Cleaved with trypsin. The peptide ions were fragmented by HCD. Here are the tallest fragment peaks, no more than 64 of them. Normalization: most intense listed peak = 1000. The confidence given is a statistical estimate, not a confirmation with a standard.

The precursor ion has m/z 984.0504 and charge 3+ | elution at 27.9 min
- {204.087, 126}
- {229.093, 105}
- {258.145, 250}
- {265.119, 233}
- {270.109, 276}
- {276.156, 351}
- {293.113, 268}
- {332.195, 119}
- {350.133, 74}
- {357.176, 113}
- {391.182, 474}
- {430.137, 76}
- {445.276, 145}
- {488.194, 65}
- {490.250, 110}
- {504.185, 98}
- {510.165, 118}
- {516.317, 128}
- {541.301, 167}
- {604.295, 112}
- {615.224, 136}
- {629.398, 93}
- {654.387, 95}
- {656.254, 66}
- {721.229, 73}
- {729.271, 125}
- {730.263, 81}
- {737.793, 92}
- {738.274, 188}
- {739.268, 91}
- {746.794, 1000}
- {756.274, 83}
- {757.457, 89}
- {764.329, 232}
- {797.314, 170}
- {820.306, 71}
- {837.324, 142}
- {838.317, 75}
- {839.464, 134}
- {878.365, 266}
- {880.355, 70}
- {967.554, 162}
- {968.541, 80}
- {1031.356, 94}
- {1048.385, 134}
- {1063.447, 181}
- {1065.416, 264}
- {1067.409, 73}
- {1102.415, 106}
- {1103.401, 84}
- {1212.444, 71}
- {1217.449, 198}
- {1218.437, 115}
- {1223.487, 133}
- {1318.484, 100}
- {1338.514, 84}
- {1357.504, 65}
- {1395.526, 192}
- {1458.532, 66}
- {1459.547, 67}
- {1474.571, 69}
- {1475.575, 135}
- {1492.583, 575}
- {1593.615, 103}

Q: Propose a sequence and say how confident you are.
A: YEGC[+57.0215]GGNVNNYETPGDC[+57.0215]GQNC[+57.0215]NVDEK - very strong, 99%

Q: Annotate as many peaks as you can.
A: 746.79 (y13²⁺), 1492.58 (y13), 391.18 (y3), 276.16 (y2), 270.11 (int PGD), 293.11 (b2), 878.37 (y7), 1065.42 (b10), 258.15 (y2-H2O), 265.12 (a2), 764.33 (y6), 1395.53 (y12), 738.27 (y13-NH3²⁺), 1063.45 (y9), 797.31 (y14²⁺), 837.32 (b8), 1475.58 (y13-NH3), 1048.39 (b10-NH3), 1223.49 (y10), 510.17 (b4), 604.30 (y5), 490.25 (y4), 229.09 (int NN), 1593.62 (y14), 737.79 (y13-H2O²⁺), 1338.51 (y11), 430.14 (int PGDC[+57.0215]), 350.13 (b3), 721.23 (b7-NH3), 820.31 (b8-NH3), 1474.57 (y13-H2O), 1459.55 (b13+i), 1458.53 (b13), 1357.50 (b12), 488.19 (int NC[+57.0215]NV)